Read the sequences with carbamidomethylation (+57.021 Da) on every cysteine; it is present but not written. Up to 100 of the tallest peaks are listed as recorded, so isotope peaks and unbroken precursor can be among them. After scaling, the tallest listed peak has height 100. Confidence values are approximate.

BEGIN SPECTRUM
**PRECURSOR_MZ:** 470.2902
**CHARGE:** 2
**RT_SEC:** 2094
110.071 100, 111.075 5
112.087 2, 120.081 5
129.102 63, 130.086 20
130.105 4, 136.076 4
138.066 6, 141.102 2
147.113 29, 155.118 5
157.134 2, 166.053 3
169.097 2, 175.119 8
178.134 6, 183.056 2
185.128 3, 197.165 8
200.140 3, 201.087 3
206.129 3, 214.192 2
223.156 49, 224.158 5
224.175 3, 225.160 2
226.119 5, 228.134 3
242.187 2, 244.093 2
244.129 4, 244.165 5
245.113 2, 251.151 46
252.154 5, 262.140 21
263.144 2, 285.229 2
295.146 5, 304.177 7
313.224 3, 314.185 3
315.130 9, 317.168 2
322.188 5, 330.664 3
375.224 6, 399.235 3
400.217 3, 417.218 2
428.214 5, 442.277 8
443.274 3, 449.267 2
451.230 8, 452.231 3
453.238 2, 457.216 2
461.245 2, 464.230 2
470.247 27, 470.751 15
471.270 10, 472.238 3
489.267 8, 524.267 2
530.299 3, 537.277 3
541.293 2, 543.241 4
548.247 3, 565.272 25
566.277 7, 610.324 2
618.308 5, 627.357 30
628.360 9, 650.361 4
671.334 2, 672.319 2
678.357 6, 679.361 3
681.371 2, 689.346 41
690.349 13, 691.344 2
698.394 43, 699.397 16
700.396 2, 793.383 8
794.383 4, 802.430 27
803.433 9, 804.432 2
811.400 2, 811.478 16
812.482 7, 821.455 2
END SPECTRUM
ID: KIAPIQNR, 99%
Calculated monoisotopic mass: 938.5661 Da
Explained intensity: 17%
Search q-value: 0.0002
Precursor neutral mass: 938.566 Da
Peptide ends: one end was not made by the enzyme
Ion assignments: y1 175.119 | y3 417.218 | y4 530.299 | y5 627.357 | y5++ 314.185 | y6 698.394 | y7 811.478 | b2 242.187 | b3 313.224 | y5-NH3 610.324 | y6-NH3 681.371 | b2-H2O 224.175 | a2 214.192 | a3 285.229 | Imm-R-NH3 112.087 | y5 isotope 628.360 | y6 isotope 699.397 | y6 2nd isotope 700.396 | y7 isotope 812.482

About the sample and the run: Protease: trypsin. Peptides were fragmented with HCD and the spectra were recorded on Orbitrap Exploris 480.